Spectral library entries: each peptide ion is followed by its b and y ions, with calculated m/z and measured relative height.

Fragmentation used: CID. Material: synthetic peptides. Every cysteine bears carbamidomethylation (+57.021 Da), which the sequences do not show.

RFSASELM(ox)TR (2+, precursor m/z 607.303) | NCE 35
(536.286,67%) <y4>
(678.321,100%) <b6>
(938.440,33%) <b8>
(1057.498,33%) <y9>

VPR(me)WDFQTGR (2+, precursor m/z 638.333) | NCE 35
(333.188,3%) <y3>
(367.245,4%) <b3>
(455.214,1%) <y7++>
(461.247,3%) <y4>
(472.243,1%) <b7++>
(540.273,9%) <y8++>
(551.277,2%) <b9++>
(553.325,3%) <b4>
(588.799,6%) <y9++>
(608.315,100%) <y5>
(668.352,86%) <b5>
(723.342,8%) <y6>
(815.420,4%) <b6>
(909.421,32%) <y7>
(943.478,11%) <b7>
(1044.526,4%) <b8>
(1101.548,9%) <b9>

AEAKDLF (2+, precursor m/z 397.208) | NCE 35
(166.086,15%) <y1>
(200.613,2%) <b4++>
(201.087,49%) <b2>
(272.124,3%) <b3>
(279.170,2%) <y2>
(297.168,1%) <y5++>
(361.690,5%) <y6++>
(515.246,2%) <b5>
(522.292,6%) <y4>
(593.329,100%) <y5>
(628.330,28%) <b6>
(722.372,2%) <y6>

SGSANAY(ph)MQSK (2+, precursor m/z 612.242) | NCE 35
(232.093,4%) <b3>
(234.145,6%) <y2>
(303.130,6%) <b4>
(362.203,5%) <y3>
(417.173,8%) <b5>
(461.180,9%) <y7++>
(488.210,14%) <b6>
(493.244,27%) <y4>
(496.699,11%) <y8++>
(540.215,22%) <y9++>
(568.726,5%) <y10++>
(731.240,7%) <b7>
(736.274,100%) <y5>
(807.311,62%) <y6>
(862.280,3%) <b8>
(921.354,62%) <y7>
(990.339,7%) <b9>
(992.391,13%) <y8>
(1077.371,4%) <b10>
(1079.423,1%) <y9>

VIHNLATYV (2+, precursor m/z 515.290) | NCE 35
(281.150,47%) <y2>
(350.219,3%) <b3>
(382.197,15%) <y3>
(453.234,5%) <y4>
(456.751,100%) <b8++>
(464.262,1%) <b4>
(465.756,2%) <y8++>
(577.346,10%) <b5>
(648.383,34%) <b6>
(680.361,2%) <y6>
(749.430,63%) <b7>
(817.420,2%) <y7>
(912.494,34%) <b8>

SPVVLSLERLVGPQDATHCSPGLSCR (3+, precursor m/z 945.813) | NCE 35
(284.160,3%) <b3>
(383.229,8%) <b4>
(422.182,6%) <y3>
(468.705,4%) <y8++>
(491.290,5%) <b9++>
(496.313,6%) <b5>
(535.266,2%) <y4>
(537.234,18%) <y9++>
(547.832,4%) <b10++>
(583.345,3%) <b6>
(587.758,5%) <y10++>
(592.287,5%) <y5>
(623.277,18%) <y11++>
(625.877,3%) <b12++>
(674.403,2%) <b13++>
(680.790,5%) <y12++>
(689.340,52%) <y6>
(696.429,3%) <b7>
(738.433,2%) <b14++>
(744.820,3%) <y13++>
(776.372,46%) <y7>
(793.346,34%) <y14++>
(795.946,2%) <b15++>
(821.857,100%) <y15++>
(825.472,8%) <b8>
(831.465,10%) <b16++>
(871.391,22%) <y16++>
(881.989,6%) <b17++>
(927.933,44%) <y17++>
(936.403,64%) <y8>
(950.518,2%) <b18++>
(981.573,10%) <b9>
(1005.983,39%) <y18++>
(1030.533,23%) <b19++>
(1070.505,24%) <y19++>
(1073.462,46%) <y9>
(1094.657,18%) <b10>
(1122.576,6%) <b21++>
(1127.047,17%) <y20++>
(1151.086,4%) <b22++>
(1170.563,65%) <y21++>
(1174.509,19%) <y10>
(1193.725,76%) <b11>
(1207.628,12%) <b23++>
(1227.105,59%) <y22++>
(1245.546,14%) <y11>
(1250.747,26%) <b12>
(1276.639,35%) <y23++>
(1326.173,5%) <y24++>
(1331.160,9%) <b25++>
(1347.799,2%) <b13>
(1360.573,6%) <y12>
(1374.700,2%) <y25++>
(1475.858,5%) <b14>
(1488.632,2%) <y13>
(1585.685,2%) <y14>
(1590.885,16%) <b15>
(1642.706,5%) <y15>
(1661.922,4%) <b16>
(1762.970,8%) <b17>

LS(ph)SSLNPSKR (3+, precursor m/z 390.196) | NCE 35
(175.119,1%) <y1>
(244.153,2%) <y4++>
(281.090,1%) <b2>
(357.716,100%) <y6++>
(401.233,2%) <y7++>
(444.749,7%) <y8++>
(487.299,3%) <y4>
(497.734,5%) <b9++>
(528.248,5%) <y9++>

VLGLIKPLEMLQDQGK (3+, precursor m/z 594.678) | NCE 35
(213.160,6%) <b2>
(270.181,2%) <b3>
(344.685,2%) <y6++>
(383.265,4%) <b4>
(410.205,3%) <y7++>
(447.220,5%) <y4>
(482.315,3%) <b9++>
(496.349,5%) <b5>
(547.836,5%) <b10++>
(575.278,11%) <y5>
(579.795,1%) <y10++>
(604.378,2%) <b11++>
(643.842,6%) <y11++>
(668.407,2%) <b12++>
(688.362,4%) <y6>
(700.384,19%) <y12++>
(756.926,1%) <y13++>
(785.437,100%) <y14++>
(789.950,2%) <b14++>
(818.461,3%) <b15++>
(819.403,4%) <y7>
(841.979,4%) <y15++>
(963.624,3%) <b9>
(1094.664,3%) <b10>

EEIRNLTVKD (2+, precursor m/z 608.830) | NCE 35
(259.092,1%) <b2>
(262.140,21%) <y2>
(361.208,10%) <y3>
(372.177,1%) <b3>
(423.246,4%) <y7++>
(462.256,16%) <y4>
(478.264,1%) <b8++>
(479.788,36%) <y8++>
(528.278,3%) <b4>
(542.311,4%) <b9++>
(544.309,13%) <y9++>
(575.340,4%) <y5>
(642.321,1%) <b5>
(689.383,3%) <y6>
(755.405,13%) <b6>
(845.484,3%) <y7>
(856.452,23%) <b7>
(955.521,100%) <b8>
(958.568,1%) <y8>

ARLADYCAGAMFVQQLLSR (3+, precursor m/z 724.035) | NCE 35
(228.146,1%) <b2>
(244.663,2%) <y4++>
(262.151,23%) <y2>
(341.230,1%) <b3>
(345.682,1%) <b6++>
(372.722,1%) <y6++>
(375.235,17%) <y3>
(412.267,2%) <b4>
(461.216,3%) <b8++>
(488.319,11%) <y4>
(489.727,3%) <b9++>
(495.790,7%) <y8++>
(525.245,12%) <b10++>
(527.294,3%) <b5>
(561.310,5%) <y9++>
(590.766,13%) <b11++>
(596.829,4%) <y10++>
(616.378,12%) <y5>
(625.340,3%) <y11++>
(660.858,4%) <y12++>
(664.300,16%) <b12++>
(690.357,7%) <b6>
(713.834,28%) <b13++>
(744.436,18%) <y6>
(777.863,8%) <b14++>
(822.405,1%) <y14++>
(841.893,16%) <b15++>
(843.505,16%) <y7>
(850.388,4%) <b7>
(879.919,2%) <y15++>
(898.435,36%) <b16++>
(915.437,1%) <y16++>
(921.425,6%) <b8>
(954.977,100%) <b17++>
(978.446,15%) <b9>
(990.573,12%) <y8>
(998.493,25%) <b18++>
(1049.483,5%) <b10>
(1121.614,4%) <y9>
(1180.524,3%) <b11>
(1327.592,1%) <b12>

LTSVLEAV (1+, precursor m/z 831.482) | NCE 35
(401.239,7%) <b4>
(431.250,7%) <y4>
(514.324,16%) <b5>
(530.318,11%) <y5>
(617.350,7%) <y6>
(643.366,46%) <b6>
(714.403,100%) <b7>

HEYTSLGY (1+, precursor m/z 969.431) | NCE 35
(352.187,2%) <y3>
(430.172,13%) <b3>
(439.219,3%) <y4>
(531.220,13%) <b4>
(540.266,2%) <y5>
(618.252,17%) <b5>
(703.330,42%) <y6>
(731.336,100%) <b6>
(788.357,60%) <b7>
(832.372,3%) <y7>

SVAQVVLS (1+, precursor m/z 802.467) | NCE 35
(386.203,3%) <b4>
(417.271,2%) <y4>
(485.272,21%) <b5>
(545.329,3%) <y5>
(584.340,61%) <b6>
(616.366,6%) <y6>
(697.424,100%) <b7>